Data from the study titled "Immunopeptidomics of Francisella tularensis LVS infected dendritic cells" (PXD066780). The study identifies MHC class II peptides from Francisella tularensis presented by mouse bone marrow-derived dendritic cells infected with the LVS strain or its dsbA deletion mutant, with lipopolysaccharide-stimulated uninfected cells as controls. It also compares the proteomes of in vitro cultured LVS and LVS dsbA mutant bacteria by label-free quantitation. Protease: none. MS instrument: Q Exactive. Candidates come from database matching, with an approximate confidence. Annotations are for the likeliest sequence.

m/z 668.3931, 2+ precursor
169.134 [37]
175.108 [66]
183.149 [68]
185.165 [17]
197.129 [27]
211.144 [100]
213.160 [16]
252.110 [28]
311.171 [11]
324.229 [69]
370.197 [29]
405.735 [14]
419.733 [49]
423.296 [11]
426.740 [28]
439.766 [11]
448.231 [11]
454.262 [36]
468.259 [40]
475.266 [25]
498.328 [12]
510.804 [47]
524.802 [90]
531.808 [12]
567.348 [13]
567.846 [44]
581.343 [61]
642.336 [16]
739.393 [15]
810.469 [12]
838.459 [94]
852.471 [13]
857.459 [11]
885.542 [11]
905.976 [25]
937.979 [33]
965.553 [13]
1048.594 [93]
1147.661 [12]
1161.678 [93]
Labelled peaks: y2 +VG at 175.108 | y5 +PLI at 498.328 | b5 at 642.336 | b6 +P at 739.393 | b6^2 at 370.197 | b7 +V at 838.459 | b7^2 at 419.733 | b8^2 +P at 468.259 | b9 +L at 1048.594 | b9^2 at 524.802 | b10 +I at 1161.678 | b10^2 at 581.343 | int PV-CO at 169.134 | int PL-CO at 183.149 | int IV-CO at 185.165 | int PV at 197.129 | int PL at 211.144 | int IV at 213.160 | int HN at 252.110 | int NPV at 311.171 | int PLI at 324.229 | int VPLI at 423.296 | int VHNP at 448.231
Leading candidate: YKVHNPVPLIVG
Estimated confidence: 99%
PTMs: none | Chemical formula: C64H102N16O15 | Precursor error: +0.4 ppm | Share of listed intensity explained: 75% | Cleavages seen: 6 of 11 | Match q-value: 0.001 | Species: Mus musculus | Residues the ladder does not order: Y1-N5, V11-G12